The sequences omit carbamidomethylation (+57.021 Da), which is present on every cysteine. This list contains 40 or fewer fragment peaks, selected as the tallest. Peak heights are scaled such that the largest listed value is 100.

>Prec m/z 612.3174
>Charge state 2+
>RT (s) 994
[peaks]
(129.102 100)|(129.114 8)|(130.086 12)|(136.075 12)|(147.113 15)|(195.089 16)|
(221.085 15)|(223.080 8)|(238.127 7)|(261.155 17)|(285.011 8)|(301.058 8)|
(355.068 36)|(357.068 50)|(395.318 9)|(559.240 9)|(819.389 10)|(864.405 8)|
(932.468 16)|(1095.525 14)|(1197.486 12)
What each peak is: {"y1 +K": 147.113, "y2 +N": 261.155, "y7": 819.389, "y8 +I": 932.468, "y9 +Y": 1095.525, "b7": 864.405, "y1-H2O": 129.102, "y1-NH3": 130.086, "Imm-Y": 136.075}
ID: KYIDTQDVNK, 0.99
Chemical formula: C53H86N14O19
Monoisotopic mass: 1222.6194 Da
Precursor error: +0.7 ppm
Backbone bonds with an ion: 6 of 9
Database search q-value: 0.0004
Measured neutral mass: 1222.620 Da
Stretches of unproven order: D4-D7

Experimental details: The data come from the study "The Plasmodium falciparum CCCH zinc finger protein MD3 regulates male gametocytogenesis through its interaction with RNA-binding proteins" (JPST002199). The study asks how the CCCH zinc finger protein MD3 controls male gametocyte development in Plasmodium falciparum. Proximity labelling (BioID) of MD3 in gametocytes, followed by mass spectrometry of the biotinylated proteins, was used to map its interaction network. Recorded for this sample: organism: Plasmodium falciparum. The digestion used trypsin. Fragmentation was done with HCD.